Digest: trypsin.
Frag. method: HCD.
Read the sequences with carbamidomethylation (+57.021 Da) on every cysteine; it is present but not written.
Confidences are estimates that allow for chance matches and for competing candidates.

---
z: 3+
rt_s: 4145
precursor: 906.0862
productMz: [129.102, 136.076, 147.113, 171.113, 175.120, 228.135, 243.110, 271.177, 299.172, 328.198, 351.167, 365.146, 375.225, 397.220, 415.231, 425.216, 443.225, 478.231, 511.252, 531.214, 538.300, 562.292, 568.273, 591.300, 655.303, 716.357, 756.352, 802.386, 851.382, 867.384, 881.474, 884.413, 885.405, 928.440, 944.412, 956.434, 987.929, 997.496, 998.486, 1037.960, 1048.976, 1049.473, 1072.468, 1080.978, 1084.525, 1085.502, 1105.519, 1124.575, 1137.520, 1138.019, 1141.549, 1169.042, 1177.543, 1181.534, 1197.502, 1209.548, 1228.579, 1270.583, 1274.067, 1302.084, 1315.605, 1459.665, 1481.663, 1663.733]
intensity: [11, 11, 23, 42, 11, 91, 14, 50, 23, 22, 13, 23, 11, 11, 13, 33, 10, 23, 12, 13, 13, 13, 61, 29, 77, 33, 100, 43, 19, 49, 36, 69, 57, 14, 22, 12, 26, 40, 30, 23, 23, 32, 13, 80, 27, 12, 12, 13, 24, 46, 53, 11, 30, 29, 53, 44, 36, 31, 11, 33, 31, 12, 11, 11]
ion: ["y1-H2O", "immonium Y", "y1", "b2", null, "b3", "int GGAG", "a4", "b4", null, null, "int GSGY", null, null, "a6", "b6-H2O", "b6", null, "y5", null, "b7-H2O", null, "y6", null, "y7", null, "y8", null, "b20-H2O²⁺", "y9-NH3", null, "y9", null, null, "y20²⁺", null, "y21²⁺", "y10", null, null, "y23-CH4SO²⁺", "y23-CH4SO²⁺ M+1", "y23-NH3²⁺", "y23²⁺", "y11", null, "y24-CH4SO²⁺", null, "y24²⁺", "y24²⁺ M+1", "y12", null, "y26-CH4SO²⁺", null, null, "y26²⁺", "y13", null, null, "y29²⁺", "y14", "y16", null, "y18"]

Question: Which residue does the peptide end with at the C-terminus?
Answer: That is lysine (K).

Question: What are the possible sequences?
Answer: LGGAGSISVSHSGM[Oxidation]GSSSGSIQTSGGSGYK
Confidence: 0.99
Other contenders: none close

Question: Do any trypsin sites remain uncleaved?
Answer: Zero missed sites.

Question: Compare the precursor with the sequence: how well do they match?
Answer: Calculation gives m/z 906.0875, hence an error of -1.4 ppm.